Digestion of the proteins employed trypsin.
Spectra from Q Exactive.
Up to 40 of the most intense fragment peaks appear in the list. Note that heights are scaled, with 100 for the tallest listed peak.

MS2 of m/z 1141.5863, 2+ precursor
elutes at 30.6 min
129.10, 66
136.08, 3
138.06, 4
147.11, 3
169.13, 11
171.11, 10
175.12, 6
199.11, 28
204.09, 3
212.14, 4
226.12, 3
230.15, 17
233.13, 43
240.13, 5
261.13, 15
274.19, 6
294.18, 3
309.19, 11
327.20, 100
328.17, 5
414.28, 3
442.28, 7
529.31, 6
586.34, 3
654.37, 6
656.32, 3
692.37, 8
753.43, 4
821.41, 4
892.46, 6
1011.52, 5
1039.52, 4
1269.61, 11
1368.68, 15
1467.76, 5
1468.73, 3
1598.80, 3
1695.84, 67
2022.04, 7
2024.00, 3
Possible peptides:
  M(ox)IPTKPMVVETFAEYSPLGR: 0.99
Modifications: oxidation on M1
Monoisotopic mass: 2281.1487 Da
Explained intensity: 77%
Backbone bonds with an ion: 13 of 19
Precursor neutral mass: 2281.158 Da
Order not fixed by the main ion series: M1-I2, P3-K5, E10-T11, P17-G19
Explained peaks: immonium Y at 136.08 | int. LG at 171.11 | y1 at 175.12 | int. PT at 199.11 | int. TK-18 at 212.14 | int. TK at 230.15 | a2 at 233.13 | b2 at 261.13 | b3-64 at 294.18 | int. PTK-18 at 309.19 | int. PTK at 327.20 | int. PMV at 328.17 | y4 at 442.28 | y5 at 529.31 | int. PTKPMV at 654.37 | y6 at 692.37 | y7 at 821.41 | y8 at 892.46 | y18(2+) at 1011.52 | y9 at 1039.52 | y11 at 1269.61 | y12 at 1368.68 | y13 at 1467.76 | y14 at 1598.80 | y15 at 1695.84 | y18 at 2022.04